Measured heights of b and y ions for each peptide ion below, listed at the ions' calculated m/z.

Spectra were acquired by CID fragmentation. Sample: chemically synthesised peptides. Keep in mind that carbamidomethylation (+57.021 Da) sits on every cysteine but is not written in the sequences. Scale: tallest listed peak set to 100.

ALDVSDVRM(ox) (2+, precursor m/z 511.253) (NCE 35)
Peak: 166.053 / 3 <y1>
Peak: 185.128 / 15 <b2>
Peak: 300.155 / 32 <b3>
Peak: 322.154 / 21 <y2>
Peak: 361.679 / 4 <y6^2+>
Peak: 399.224 / 32 <b4>
Peak: 419.192 / 8 <y7^2+>
Peak: 421.223 / 15 <y3>
Peak: 428.730 / 2 <b8^2+>
Peak: 475.734 / 5 <y8^2+>
Peak: 486.256 / 15 <b5>
Peak: 536.250 / 27 <y4>
Peak: 601.283 / 7 <b6>
Peak: 623.282 / 100 <y5>
Peak: 700.351 / 19 <b7>
Peak: 722.350 / 27 <y6>
Peak: 837.377 / 66 <y7>
Peak: 856.452 / 16 <b8>

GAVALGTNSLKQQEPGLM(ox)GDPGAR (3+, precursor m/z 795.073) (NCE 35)
Peak: 299.171 / 2 <b4>
Peak: 400.230 / 46 <y4>
Peak: 412.255 / 5 <b5>
Peak: 469.277 / 1 <b6>
Peak: 493.740 / 92 <y10^2+>
Peak: 515.257 / 3 <y5>
Peak: 558.261 / 4 <y11^2+>
Peak: 570.325 / 3 <b7>
Peak: 572.279 / 12 <y6>
Peak: 622.290 / 2 <y12^2+>
Peak: 634.852 / 15 <b13^2+>
Peak: 684.367 / 1 <b8>
Peak: 686.320 / 5 <y13^2+>
Peak: 699.373 / 84 <b14^2+>
Peak: 719.314 / 14 <y7>
Peak: 747.899 / 3 <b15^2+>
Peak: 750.367 / 7 <y14^2+>
Peak: 771.400 / 2 <b9>
Peak: 776.410 / 3 <b16^2+>
Peak: 806.909 / 2 <y15^2+>
Peak: 832.398 / 8 <y8>
Peak: 850.425 / 6 <y16^2+>
Peak: 884.484 / 5 <b10>
Peak: 889.420 / 4 <y9>
Peak: 906.470 / 19 <b18^2+>
Peak: 907.447 / 10 <y17^2+>
Peak: 934.980 / 4 <b19^2+>
Peak: 957.971 / 6 <y18^2+>
Peak: 986.472 / 100 <y10>
Peak: 992.494 / 36 <b20^2+>
Peak: 1012.579 / 6 <b11>
Peak: 1043.023 / 7 <y20^2+>
Peak: 1069.531 / 3 <b22^2+>
Peak: 1078.542 / 3 <y21^2+>
Peak: 1105.050 / 4 <b23^2+>
Peak: 1115.515 / 6 <y11>
Peak: 1140.637 / 4 <b12>
Peak: 1268.696 / 5 <b13>
Peak: 1397.738 / 35 <b14>

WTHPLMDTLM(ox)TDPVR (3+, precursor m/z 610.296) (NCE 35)
Peak: 274.187 / 2 <y2>
Peak: 294.161 / 2 <y5^2+>
Peak: 367.679 / 38 <y6^2+>
Peak: 371.240 / 53 <y3>
Peak: 383.689 / 4 <b6^2+>
Peak: 424.221 / 15 <y7^2+>
Peak: 425.193 / 11 <b3>
Peak: 441.202 / 4 <b7^2+>
Peak: 474.745 / 11 <y8^2+>
Peak: 486.267 / 30 <y4>
Peak: 491.726 / 15 <b8^2+>
Peak: 532.258 / 9 <y9^2+>
Peak: 548.268 / 89 <b9^2+>
Peak: 587.315 / 91 <y5>
Peak: 597.778 / 4 <y10^2+>
Peak: 621.786 / 34 <b10^2+>
Peak: 635.330 / 8 <b5>
Peak: 654.320 / 4 <y11^2+>
Peak: 672.310 / 19 <b11^2+>
Peak: 702.847 / 11 <y12^2+>
Peak: 729.823 / 58 <b12^2+>
Peak: 734.350 / 100 <y6>
Peak: 766.370 / 13 <b6>
Peak: 771.376 / 4 <y13^2+>
Peak: 778.350 / 2 <b13^2+>
Peak: 827.884 / 11 <b14^2+>
Peak: 847.434 / 6 <y7>
Peak: 881.397 / 15 <b7>
Peak: 982.445 / 15 <b8>
Peak: 1095.529 / 19 <b9>

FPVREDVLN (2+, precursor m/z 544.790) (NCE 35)
Peak: 245.128 / 4 <b2>
Peak: 246.145 / 21 <y2>
Peak: 250.653 / 23 <b4^2+>
Peak: 344.197 / 4 <b3>
Peak: 345.213 / 2 <y3>
Peak: 373.196 / 3 <y6^2+>
Peak: 422.730 / 8 <y7^2+>
Peak: 460.240 / 2 <y4>
Peak: 471.256 / 17 <y8^2+>
Peak: 478.764 / 54 <b8^2+>
Peak: 500.298 / 9 <b4>
Peak: 589.283 / 1 <y5>
Peak: 629.341 / 4 <b5>
Peak: 744.367 / 9 <b6>
Peak: 745.384 / 10 <y6>
Peak: 843.436 / 55 <b7>
Peak: 844.452 / 29 <y7>
Peak: 941.505 / 5 <y8>
Peak: 956.520 / 100 <b8>

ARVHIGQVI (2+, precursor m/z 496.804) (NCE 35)
Peak: 228.146 / 2 <b2>
Peak: 231.170 / 5 <y2>
Peak: 317.693 / 2 <b6^2+>
Peak: 327.214 / 2 <b3>
Peak: 381.722 / 80 <b7^2+>
Peak: 383.235 / 1 <y7^2+>
Peak: 416.250 / 2 <y4>
Peak: 431.256 / 100 <b8^2+>
Peak: 464.273 / 18 <b4>
Peak: 529.334 / 4 <y5>
Peak: 577.357 / 22 <b5>
Peak: 634.378 / 6 <b6>
Peak: 666.393 / 1 <y6>
Peak: 762.437 / 12 <b7>
Peak: 765.462 / 2 <y7>
Peak: 861.505 / 2 <b8>

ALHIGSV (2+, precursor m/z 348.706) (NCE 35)
Peak: 118.086 / 30 <y1>
Peak: 185.128 / 7 <b2>
Peak: 205.118 / 16 <y2>
Peak: 262.140 / 11 <y3>
Peak: 290.166 / 13 <b6^2+>
Peak: 313.187 / 4 <y6^2+>
Peak: 322.187 / 24 <b3>
Peak: 375.224 / 14 <y4>
Peak: 435.271 / 16 <b4>
Peak: 492.293 / 21 <b5>
Peak: 512.283 / 19 <y5>
Peak: 579.325 / 100 <b6>
Peak: 625.367 / 5 <y6>

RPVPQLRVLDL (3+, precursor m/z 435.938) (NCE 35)
Peak: 132.102 / 4 <y1>
Peak: 247.129 / 31 <y2>
Peak: 254.161 / 11 <b2>
Peak: 289.674 / 4 <b5^2+>
Peak: 346.216 / 5 <b6^2+>
Peak: 353.230 / 3 <b3>
Peak: 360.213 / 2 <y3>
Peak: 364.737 / 2 <y6^2+>
Peak: 424.267 / 11 <b7^2+>
Peak: 459.281 / 3 <y4>
Peak: 473.801 / 6 <b8^2+>
Peak: 477.293 / 4 <y8^2+>
Peak: 526.827 / 21 <y9^2+>
Peak: 530.343 / 100 <b9^2+>
Peak: 578.341 / 2 <b5>
Peak: 587.856 / 99 <b10^2+>
Peak: 615.382 / 4 <y5>
Peak: 728.466 / 4 <y6>

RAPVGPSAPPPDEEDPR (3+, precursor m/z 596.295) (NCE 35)
Peak: 272.172 / 22 <y2>
Peak: 368.709 / 6 <b8^2+>
Peak: 417.235 / 8 <b9^2+>
Peak: 424.267 / 2 <b4>
Peak: 465.761 / 3 <b10^2+>
Peak: 477.712 / 2 <y8^2+>
Peak: 481.288 / 2 <b5>
Peak: 526.238 / 100 <y9^2+>
Peak: 561.757 / 3 <y10^2+>
Peak: 578.341 / 1 <b6>
Peak: 665.373 / 3 <b7>
Peak: 736.410 / 56 <b8>
Peak: 758.357 / 37 <b15^2+>
Peak: 760.311 / 1 <y6>
Peak: 780.370 / 15 <y15^2+>
Peak: 833.463 / 1 <b9>
Peak: 857.364 / 3 <y7>
Peak: 954.416 / 9 <y8>
Peak: 1051.469 / 18 <y9>

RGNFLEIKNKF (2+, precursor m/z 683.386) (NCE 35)
Peak: 294.181 / 6 <y2>
Peak: 389.727 / 1 <y6^2+>
Peak: 408.224 / 7 <y3>
Peak: 475.241 / 2 <b4>
Peak: 479.777 / 2 <b8^2+>
Peak: 536.319 / 37 <y4>
Peak: 576.824 / 1 <y9^2+>
Peak: 588.325 / 8 <b5>
Peak: 600.846 / 100 <b10^2+>
Peak: 605.335 / 2 <y10^2+>
Peak: 649.403 / 11 <y5>
Peak: 717.368 / 25 <b6>
Peak: 778.446 / 2 <y6>
Peak: 830.452 / 23 <b7>
Peak: 958.547 / 45 <b8>
Peak: 1072.590 / 12 <b9>

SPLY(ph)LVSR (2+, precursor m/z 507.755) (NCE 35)
Peak: 175.119 / 6 <y1>
Peak: 185.092 / 10 <b2>
Peak: 262.151 / 26 <y2>
Peak: 298.176 / 9 <b3>
Peak: 361.219 / 16 <y3>
Peak: 415.712 / 66 <y6^2+>
Peak: 464.239 / 100 <y7^2+>
Peak: 474.303 / 29 <y4>
Peak: 541.206 / 18 <b4>
Peak: 654.290 / 11 <b5>
Peak: 717.333 / 55 <y5>
Peak: 753.358 / 14 <b6>
Peak: 830.417 / 38 <y6>
Peak: 840.390 / 5 <b7>
Peak: 927.470 / 1 <y7>

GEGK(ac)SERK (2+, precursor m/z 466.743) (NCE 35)
Peak: 147.113 / 3 <y1>
Peak: 187.071 / 7 <b2>
Peak: 244.093 / 2 <b3>
Peak: 303.214 / 27 <y2>
Peak: 345.201 / 8 <y5^2+>
Peak: 373.711 / 100 <y6^2+>
Peak: 414.198 / 6 <b4>
Peak: 432.257 / 10 <y3>
Peak: 438.233 / 6 <y7^2+>
Peak: 501.230 / 6 <b5>
Peak: 519.289 / 24 <y4>
Peak: 630.273 / 6 <b6>
Peak: 689.394 / 2 <y5>
Peak: 746.416 / 18 <y6>
Peak: 786.374 / 5 <b7>

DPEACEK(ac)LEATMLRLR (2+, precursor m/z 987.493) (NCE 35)
Peak: 816.932 / 7 <y13^2+>
Peak: 860.513 / 2 <y7>
Peak: 881.453 / 2 <y14^2+>
Peak: 929.979 / 100 <y15^2+>

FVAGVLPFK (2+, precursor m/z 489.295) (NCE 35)
Peak: 247.144 / 36 <b2>
Peak: 318.181 / 9 <b3>
Peak: 366.226 / 1 <y7^2+>
Peak: 375.203 / 3 <b4>
Peak: 391.234 / 10 <y3>
Peak: 474.271 / 8 <b5>
Peak: 504.318 / 13 <y4>
Peak: 587.355 / 7 <b6>
Peak: 603.386 / 4 <y5>
Peak: 660.408 / 21 <y6>
Peak: 731.445 / 100 <y7>
Peak: 830.513 / 2 <y8>
Peak: 831.476 / 2 <b8>

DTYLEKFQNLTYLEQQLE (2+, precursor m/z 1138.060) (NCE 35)
Peak: 380.145 / 1 <b3>
Peak: 389.203 / 3 <y3>
Peak: 493.229 / 3 <b4>
Peak: 517.262 / 10 <y4>
Peak: 622.272 / 9 <b5>
Peak: 646.304 / 14 <y5>
Peak: 750.367 / 4 <b6>
Peak: 758.870 / 3 <b12^2+>
Peak: 759.388 / 26 <y6>
Peak: 815.412 / 3 <b13^2+>
Peak: 827.428 / 1 <y13^2+>
Peak: 879.933 / 7 <b14^2+>
Peak: 891.949 / 2 <y14^2+>
Peak: 897.435 / 15 <b7>
Peak: 922.452 / 42 <y7>
Peak: 943.962 / 7 <b15^2+>
Peak: 948.491 / 6 <y15^2+>
Peak: 1007.991 / 23 <b16^2+>
Peak: 1023.499 / 54 <y8>
Peak: 1025.494 / 43 <b8>
Peak: 1030.023 / 6 <y16^2+>
Peak: 1064.533 / 100 <b17^2+>
Peak: 1080.547 / 5 <y17^2+>
Peak: 1250.626 / 24 <y10>
Peak: 1252.621 / 60 <b10>
Peak: 1353.668 / 36 <b11>
Peak: 1378.685 / 10 <y11>
Peak: 1516.732 / 34 <b12>
Peak: 1525.753 / 8 <y12>
Peak: 1629.816 / 30 <b13>
Peak: 1653.848 / 4 <y13>
Peak: 1758.859 / 18 <b14>
Peak: 1782.891 / 3 <y14>
Peak: 1886.917 / 7 <b15>